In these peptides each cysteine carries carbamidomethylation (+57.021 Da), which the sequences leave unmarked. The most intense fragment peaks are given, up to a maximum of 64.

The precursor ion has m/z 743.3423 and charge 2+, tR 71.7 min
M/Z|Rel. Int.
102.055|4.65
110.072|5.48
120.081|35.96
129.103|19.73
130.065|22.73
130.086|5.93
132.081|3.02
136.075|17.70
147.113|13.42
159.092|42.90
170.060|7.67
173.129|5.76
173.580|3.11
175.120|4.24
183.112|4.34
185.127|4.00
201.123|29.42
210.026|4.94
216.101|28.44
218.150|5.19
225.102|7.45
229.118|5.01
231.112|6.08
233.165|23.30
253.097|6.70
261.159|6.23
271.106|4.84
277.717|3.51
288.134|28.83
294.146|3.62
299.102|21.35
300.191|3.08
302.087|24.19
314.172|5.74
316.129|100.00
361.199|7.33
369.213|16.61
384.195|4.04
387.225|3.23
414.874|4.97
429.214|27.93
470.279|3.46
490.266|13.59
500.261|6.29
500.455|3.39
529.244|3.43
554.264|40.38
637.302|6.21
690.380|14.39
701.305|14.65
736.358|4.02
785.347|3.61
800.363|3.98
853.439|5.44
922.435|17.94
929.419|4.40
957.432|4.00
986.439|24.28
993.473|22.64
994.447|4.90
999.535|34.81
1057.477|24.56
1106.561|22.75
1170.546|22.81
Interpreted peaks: {"y1": 147.11, "y2": 294.15, "y4": 554.26, "y5": 701.31, "y6": 800.36, "y7": 929.42, "y8": 986.44, "y9": 1057.48, "y9 2+": 529.24, "y10": 1170.55, "b2": 316.13, "b3": 429.21, "y1-H2O": 129.10, "y1-NH3": 130.09, "y4-CH4SO": 490.27, "y5-CH4SO": 637.30, "y8-CH4SO": 922.44, "y9-CH4SO": 993.47, "y10-CH4SO": 1106.56, "a2": 288.13, "internal-EV-CO": 201.12, "internal-EV": 229.12, "internal-ELA": 314.17, "imm E": 102.06, "imm Y": 136.08, "imm W": 159.09}
Leading candidate: WELAGEVM(ox)PYM(ox)K (0.99)
Modifications: oxidation on M8 and oxidation on M11 | Molecular formula: C67H100N14O20S2 | Theoretical neutral mass: 1484.6680 Da | Error: +1.4 ppm | Share of listed intensity explained: 59% | Backbone bonds with an ion: 9 of 11 | Precursor neutral mass: 1484.670 Da

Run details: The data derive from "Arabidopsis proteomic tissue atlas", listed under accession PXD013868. Species: Arabidopsis thaliana. Conditions of this sample: strain: Columbia-0; genotype: wild type. Peptides were generated by digestion with trypsin. These are HCD spectra acquired on Q Exactive HF.